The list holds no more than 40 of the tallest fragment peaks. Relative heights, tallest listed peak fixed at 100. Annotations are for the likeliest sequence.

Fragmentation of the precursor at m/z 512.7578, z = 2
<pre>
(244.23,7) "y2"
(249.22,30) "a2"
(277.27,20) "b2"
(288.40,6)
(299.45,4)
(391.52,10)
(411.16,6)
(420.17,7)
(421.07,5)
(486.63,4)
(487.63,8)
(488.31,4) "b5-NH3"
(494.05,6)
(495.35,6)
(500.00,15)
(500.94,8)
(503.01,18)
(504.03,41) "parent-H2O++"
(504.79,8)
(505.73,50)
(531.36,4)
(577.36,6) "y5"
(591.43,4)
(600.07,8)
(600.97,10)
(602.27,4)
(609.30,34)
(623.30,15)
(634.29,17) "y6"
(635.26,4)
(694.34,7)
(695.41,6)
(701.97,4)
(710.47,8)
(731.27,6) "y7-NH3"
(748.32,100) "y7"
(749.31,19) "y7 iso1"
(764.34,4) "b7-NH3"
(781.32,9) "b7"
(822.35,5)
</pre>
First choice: YLNGGFEPK [0.99]
Modified residues: none
Formula: C48H69N11O14
Precursor mass error: -1.5 ppm
Explained intensity: 49%
Backbone bonds with an ion: 4 of 8
Taxon: Bemisia tabaci
Order not shown by the fragments: Y1-L2, G5-E7, P8-K9

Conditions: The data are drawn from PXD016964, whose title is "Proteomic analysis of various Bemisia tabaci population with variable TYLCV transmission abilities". In terms of species, the sample is from Bemisia tabaci. Cleavage enzyme: trypsin. Note that the instrument was LTQ Orbitrap Velos. Fragment m/z values are accurate only to about 0.5.